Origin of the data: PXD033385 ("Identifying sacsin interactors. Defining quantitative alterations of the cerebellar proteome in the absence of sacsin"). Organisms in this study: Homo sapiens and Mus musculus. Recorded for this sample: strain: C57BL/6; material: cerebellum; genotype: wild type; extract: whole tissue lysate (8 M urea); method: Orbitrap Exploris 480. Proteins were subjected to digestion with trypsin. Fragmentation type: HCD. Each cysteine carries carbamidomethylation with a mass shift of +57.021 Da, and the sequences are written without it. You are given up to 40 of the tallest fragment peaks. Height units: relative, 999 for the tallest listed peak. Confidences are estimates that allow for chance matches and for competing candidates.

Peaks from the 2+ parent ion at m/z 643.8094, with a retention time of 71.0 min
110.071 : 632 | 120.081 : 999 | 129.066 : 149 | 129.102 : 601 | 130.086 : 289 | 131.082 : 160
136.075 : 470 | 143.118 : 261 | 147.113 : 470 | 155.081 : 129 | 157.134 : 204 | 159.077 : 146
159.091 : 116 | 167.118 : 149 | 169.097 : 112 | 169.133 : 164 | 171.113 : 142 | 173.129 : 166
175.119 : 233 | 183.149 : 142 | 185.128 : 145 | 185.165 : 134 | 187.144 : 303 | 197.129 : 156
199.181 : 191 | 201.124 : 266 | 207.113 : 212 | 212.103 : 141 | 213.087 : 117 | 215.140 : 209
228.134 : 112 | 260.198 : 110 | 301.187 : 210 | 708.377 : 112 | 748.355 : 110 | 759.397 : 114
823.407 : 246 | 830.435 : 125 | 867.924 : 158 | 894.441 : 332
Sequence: ASSFADM(+15.99)MGILK
P(correct): 50%
Next best: ASSFADMM(+15.99)GILK, probability 50%
Measured neutral mass: 1285.604 Da
Peak identities for the leading candidate:
110.071 : 632 (unknown) | 120.081 : 999 (immonium F) | 129.066 : 149 (unknown) | 129.102 : 601 (y1-H2O) | 130.086 : 289 (y1-NH3) | 131.082 : 160 (a2)
136.075 : 470 (unknown) | 143.118 : 261 (unknown) | 147.113 : 470 (y1) | 155.081 : 129 (unknown) | 157.134 : 204 (unknown) | 159.077 : 146 (b2)
159.091 : 116 (unknown) | 167.118 : 149 (unknown) | 169.097 : 112 (unknown) | 169.133 : 164 (unknown) | 171.113 : 142 (unknown) | 173.129 : 166 (unknown)
175.119 : 233 (unknown) | 183.149 : 142 (unknown) | 185.128 : 145 (unknown) | 185.165 : 134 (unknown) | 187.144 : 303 (unknown) | 197.129 : 156 (unknown)
199.181 : 191 (unknown) | 201.124 : 266 (unknown) | 207.113 : 212 (unknown) | 212.103 : 141 (unknown) | 213.087 : 117 (unknown) | 215.140 : 209 (unknown)
228.134 : 112 (unknown) | 260.198 : 110 (y2) | 301.187 : 210 (unknown) | 708.377 : 112 (y6) | 748.355 : 110 (unknown) | 759.397 : 114 (unknown)
823.407 : 246 (y7) | 830.435 : 125 (unknown) | 867.924 : 158 (unknown) | 894.441 : 332 (y8)